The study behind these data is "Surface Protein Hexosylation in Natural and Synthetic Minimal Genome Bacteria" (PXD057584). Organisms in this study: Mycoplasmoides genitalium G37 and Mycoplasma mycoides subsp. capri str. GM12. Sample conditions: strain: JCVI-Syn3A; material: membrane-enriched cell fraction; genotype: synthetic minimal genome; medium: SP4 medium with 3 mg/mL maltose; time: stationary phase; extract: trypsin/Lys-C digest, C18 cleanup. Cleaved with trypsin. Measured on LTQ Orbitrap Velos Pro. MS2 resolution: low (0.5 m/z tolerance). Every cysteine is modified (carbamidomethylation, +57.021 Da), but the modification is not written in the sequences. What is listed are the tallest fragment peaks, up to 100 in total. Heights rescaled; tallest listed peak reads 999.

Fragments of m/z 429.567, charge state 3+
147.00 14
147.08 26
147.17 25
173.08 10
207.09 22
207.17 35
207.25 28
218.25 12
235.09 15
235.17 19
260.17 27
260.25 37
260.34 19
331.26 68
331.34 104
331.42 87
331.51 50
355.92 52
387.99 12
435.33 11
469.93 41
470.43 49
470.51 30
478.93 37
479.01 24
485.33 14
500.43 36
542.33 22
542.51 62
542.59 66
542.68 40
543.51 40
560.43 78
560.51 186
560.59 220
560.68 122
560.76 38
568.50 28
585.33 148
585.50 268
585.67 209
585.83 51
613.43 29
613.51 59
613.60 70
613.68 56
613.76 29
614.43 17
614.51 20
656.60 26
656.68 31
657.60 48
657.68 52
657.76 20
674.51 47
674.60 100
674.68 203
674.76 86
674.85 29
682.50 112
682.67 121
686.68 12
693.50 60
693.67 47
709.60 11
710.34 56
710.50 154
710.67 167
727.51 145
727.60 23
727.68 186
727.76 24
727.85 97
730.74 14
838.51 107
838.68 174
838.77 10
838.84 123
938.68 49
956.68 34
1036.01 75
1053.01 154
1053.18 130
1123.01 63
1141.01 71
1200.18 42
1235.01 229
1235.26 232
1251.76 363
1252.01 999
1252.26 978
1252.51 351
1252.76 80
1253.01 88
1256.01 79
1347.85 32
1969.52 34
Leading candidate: SFHQINQTALK (leaning)
Neutral mass: 1285.679 Da
What each peak is:
560.59: y5
674.68: y6
727.68: b6
838.68: b7-NH3
710.50: b6-NH3
1053.01: y9
331.34: y3
1141.01: b10
613.60: b5
542.59: y5-H2O
657.68: y6-NH3
938.68: b8-H2O
469.93: b8-H2O++
478.93: b8++
260.25: y2
500.43: b4
956.68: b8
656.68: y6-H2O
207.25: a2
147.17: y1